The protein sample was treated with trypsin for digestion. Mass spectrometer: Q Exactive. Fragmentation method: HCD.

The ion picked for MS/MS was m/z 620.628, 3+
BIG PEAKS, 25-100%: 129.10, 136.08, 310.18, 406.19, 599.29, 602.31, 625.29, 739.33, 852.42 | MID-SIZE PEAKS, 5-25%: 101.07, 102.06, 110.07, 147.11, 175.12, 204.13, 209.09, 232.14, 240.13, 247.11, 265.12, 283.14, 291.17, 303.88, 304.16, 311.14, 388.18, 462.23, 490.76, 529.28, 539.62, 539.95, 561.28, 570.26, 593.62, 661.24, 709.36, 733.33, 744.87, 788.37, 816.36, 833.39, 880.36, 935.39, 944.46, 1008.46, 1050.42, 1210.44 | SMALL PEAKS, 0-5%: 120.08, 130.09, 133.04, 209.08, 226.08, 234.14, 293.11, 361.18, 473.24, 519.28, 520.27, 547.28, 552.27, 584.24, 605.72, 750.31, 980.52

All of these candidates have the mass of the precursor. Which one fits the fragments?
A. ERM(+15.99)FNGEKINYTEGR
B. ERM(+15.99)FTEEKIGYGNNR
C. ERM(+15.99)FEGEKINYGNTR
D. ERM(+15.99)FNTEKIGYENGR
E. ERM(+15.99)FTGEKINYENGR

Select A (ERM(+15.99)FNGEKINYTEGR). Matched b and y ions by option: 12 for A, 1 for B, 1 for C, 2 for D and 2 for E.

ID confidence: very high, 99%
Matched peaks: 102.06 is a1; 120.08 is immonium F; 136.08 is immonium Y; 175.12 is y1; 232.14 is y2; 361.18 is y3; 462.23 is y4; 490.76 is y8 2+; 552.27 is b9-H2O 2+; 561.28 is b9 2+; 599.29 is prec-CH4SO 3+; 625.29 is y5; 739.33 is y6; 816.36 is b7-CH4SO; 852.42 is y7; 880.36 is b7; 944.46 is b8-CH4SO; 980.52 is y8; 1008.46 is b8